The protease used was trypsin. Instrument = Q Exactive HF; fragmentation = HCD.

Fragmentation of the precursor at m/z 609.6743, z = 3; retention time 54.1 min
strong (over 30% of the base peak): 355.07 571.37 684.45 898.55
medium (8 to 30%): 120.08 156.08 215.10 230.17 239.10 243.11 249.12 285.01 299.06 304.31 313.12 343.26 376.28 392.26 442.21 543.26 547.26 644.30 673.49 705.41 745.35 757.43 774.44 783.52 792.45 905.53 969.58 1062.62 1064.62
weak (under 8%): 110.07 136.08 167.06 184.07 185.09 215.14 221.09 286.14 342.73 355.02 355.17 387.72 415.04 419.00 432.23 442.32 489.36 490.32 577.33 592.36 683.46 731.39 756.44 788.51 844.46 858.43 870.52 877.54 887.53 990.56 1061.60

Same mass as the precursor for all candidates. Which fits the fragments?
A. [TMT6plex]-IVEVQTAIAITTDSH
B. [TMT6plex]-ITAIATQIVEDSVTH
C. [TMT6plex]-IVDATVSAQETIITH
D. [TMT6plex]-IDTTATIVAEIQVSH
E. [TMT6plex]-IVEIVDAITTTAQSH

(E)
For the b and y ions, the match counts are 5 for A, 2 for B, 3 for C, 3 for D and 14 for E.

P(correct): 99%
Peak labels:
| m/z | ion |
|---|---|
| 110.07 | H immonium |
| 156.08 | y1 |
| 230.17 | cleaved tag |
| 243.11 | y2 |
| 286.14 | internal-VDA |
| 343.26 | b1 |
| 442.21 | y4 |
| 442.32 | b2 |
| 543.26 | y5 |
| 571.37 | b3 |
| 644.30 | y6 |
| 684.45 | b4 |
| 745.35 | y7 |
| 783.52 | b5 |
| 858.43 | y8 |
| 898.55 | b6 |
| 969.58 | b7 |